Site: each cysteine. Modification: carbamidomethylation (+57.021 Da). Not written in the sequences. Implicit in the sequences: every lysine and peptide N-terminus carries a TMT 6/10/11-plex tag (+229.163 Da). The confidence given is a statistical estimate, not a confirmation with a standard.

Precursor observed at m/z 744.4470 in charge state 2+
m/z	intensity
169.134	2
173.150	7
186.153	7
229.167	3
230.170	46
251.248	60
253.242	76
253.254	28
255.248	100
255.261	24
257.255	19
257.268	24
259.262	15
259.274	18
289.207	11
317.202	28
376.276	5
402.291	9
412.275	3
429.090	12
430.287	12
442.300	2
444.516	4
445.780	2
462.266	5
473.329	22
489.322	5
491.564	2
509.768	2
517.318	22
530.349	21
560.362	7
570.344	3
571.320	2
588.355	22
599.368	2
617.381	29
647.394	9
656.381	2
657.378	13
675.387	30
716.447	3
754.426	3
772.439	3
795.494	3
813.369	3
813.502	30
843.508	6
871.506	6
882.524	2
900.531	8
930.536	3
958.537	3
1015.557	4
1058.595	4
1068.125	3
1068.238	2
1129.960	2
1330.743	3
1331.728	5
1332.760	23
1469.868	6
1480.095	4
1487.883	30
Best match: SLSASPVSGPK (prob. 99%)
Mods: only the fixed ones | Formula: C60[13C]8H116N14[15N]2O20 | Precursor mass error: +2.3 ppm | Bonds covered: 10 of 10 | Order not fixed by the main ion series: none
Labelled peaks:
169.134	2	n/a
173.150	7	n/a
186.153	7	n/a
229.167	3	n/a
230.170	46	tag ion
251.248	60	n/a
253.242	76	n/a
253.254	28	n/a
255.248	100	n/a
255.261	24	n/a
257.255	19	n/a
257.268	24	n/a
259.262	15	n/a
259.274	18	n/a
289.207	11	a1
317.202	28	b1
376.276	5	y1
402.291	9	a2
412.275	3	b2-18
429.090	12	n/a
430.287	12	b2
442.300	2	n/a
444.516	4	n/a
445.780	2	n/a
462.266	5	n/a
473.329	22	y2
489.322	5	a3
491.564	2	n/a
509.768	2	n/a
517.318	22	b3
530.349	21	y3
560.362	7	a4
570.344	3	b4-18
571.320	2	n/a
588.355	22	b4
599.368	2	y4-18
617.381	29	y4
647.394	9	a5
656.381	2	n/a
657.378	13	b5-18
675.387	30	b5
716.447	3	y5
754.426	3	b6-18
772.439	3	b6
795.494	3	y6-18
813.369	3	n/a
813.502	30	y6
843.508	6	a7
871.506	6	b7
882.524	2	y7-18
900.531	8	y7
930.536	3	n/a
958.537	3	b8
1015.557	4	b9
1058.595	4	y9
1068.125	3	n/a
1068.238	2	n/a
1129.960	2	n/a
1330.743	3	n/a
1331.728	5	n/a
1332.760	23	n/a
1469.868	6	n/a
1480.095	4	n/a
1487.883	30	p

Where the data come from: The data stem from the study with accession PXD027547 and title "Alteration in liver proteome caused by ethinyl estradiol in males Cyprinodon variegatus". Origin (species): Cyprinodon variegatus. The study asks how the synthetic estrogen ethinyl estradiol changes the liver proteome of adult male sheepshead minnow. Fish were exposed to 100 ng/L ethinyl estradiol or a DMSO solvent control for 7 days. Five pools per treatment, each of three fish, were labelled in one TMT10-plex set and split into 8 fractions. The sample: run type: fraction series; material: liver; sex: male; TMT mix: 5 ethinyl estradiol 100 ng/L pools and 5 solvent control (DMSO) pools; time: 7 days exposure. Proteins were digested with trypsin. The mass spectrometer was LTQ Orbitrap Elite.